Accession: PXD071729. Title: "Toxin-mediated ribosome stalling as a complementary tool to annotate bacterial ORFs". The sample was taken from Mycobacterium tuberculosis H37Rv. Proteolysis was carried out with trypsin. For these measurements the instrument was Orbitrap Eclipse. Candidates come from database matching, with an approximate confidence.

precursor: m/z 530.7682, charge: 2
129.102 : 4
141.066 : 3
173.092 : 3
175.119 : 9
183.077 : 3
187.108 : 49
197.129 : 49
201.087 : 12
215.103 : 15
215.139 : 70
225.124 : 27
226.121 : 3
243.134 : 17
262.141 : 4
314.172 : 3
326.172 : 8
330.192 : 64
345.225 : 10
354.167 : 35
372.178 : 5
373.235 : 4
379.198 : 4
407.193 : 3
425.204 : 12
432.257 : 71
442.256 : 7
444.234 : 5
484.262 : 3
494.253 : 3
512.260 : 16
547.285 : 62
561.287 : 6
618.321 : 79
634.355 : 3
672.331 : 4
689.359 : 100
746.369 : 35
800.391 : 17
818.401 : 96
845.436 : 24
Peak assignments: 175.119 is y1 +R, 345.225 is y3 +GI, 432.257 is y4 +S, 547.285 is y5 +D, 618.321 is y6 +A, 689.359 is y7 +A, 818.401 is y8 +E, 243.134 is b2 +EL, 372.178 is b3 +E, 672.331 is y7-NH3, 800.391 is y8-H2O, 225.124 is b2-H2O, 354.167 is b3-H2O, 425.204 is b4-H2O, 215.139 is a2, 173.092 is internal EA-CO, 183.077 is internal EA-H2O, 201.087 is internal EA
Assignment: ELEAADSGIR (0.99)
Elemental formula: C43H73N13O18 | Source protein: Acyl-CoA dehydrogenase FadE7 (fadE7, P95208) | Protein's organism: Mycobacterium tuberculosis | Observed mass: 1059.522 Da | Residues whose order the peaks leave open: E1-L2, G8-I9
Likely co-fragmented peptide: DVVGQEGLDK/2 at m/z 530.27, with 215.103 is b2, 262.141 is y2, 314.172 is b3, 561.287 is y5, 746.369 is y7, 845.436 is y8